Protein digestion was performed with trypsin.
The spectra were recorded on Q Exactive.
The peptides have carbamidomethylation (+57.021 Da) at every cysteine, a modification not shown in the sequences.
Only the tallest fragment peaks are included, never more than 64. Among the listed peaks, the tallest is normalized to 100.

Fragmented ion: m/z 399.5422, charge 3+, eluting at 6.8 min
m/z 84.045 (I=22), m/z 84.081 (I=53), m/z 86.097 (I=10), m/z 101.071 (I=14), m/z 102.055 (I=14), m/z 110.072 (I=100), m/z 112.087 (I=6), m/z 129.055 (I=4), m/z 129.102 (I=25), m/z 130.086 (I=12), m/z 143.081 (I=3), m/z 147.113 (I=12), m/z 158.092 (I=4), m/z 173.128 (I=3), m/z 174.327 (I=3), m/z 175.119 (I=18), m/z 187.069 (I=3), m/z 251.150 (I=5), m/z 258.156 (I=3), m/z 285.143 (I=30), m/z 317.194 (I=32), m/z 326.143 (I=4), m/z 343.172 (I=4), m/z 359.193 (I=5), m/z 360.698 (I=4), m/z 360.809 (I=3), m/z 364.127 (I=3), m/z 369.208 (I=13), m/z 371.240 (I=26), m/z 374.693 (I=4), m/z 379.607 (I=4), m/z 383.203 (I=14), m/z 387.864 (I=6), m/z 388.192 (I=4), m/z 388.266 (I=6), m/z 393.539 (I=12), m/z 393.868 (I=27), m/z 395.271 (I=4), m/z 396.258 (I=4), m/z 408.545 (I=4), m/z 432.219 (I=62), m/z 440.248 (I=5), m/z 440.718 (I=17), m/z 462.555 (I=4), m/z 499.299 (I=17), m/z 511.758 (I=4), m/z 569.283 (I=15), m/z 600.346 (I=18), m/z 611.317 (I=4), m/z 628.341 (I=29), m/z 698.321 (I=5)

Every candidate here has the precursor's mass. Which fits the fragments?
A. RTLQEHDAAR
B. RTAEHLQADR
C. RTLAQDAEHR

Option A.

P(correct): 99%
Fragment assignments: 84.045 = imm. E-H2O, 86.097 = imm. L/I, 101.071 = imm. Q, 102.055 = imm. E, 110.072 = imm. H, 112.087 = imm. R-NH3, 143.081 = internal AA, 158.092 = y1-NH3, 175.119 = y1, 258.156 = b2, 285.143 = y5²⁺, 317.194 = y3, 371.240 = b3, 374.693 = b6-NH3²⁺, 383.203 = b6²⁺, 393.539 = parent-H2O³⁺, 393.868 = parent-NH3³⁺, 432.219 = y4, 440.718 = b7²⁺, 499.299 = b4, 511.758 = b9²⁺, 569.283 = y5, 600.346 = a5, 611.317 = b5-NH3, 628.341 = b5, 698.321 = y6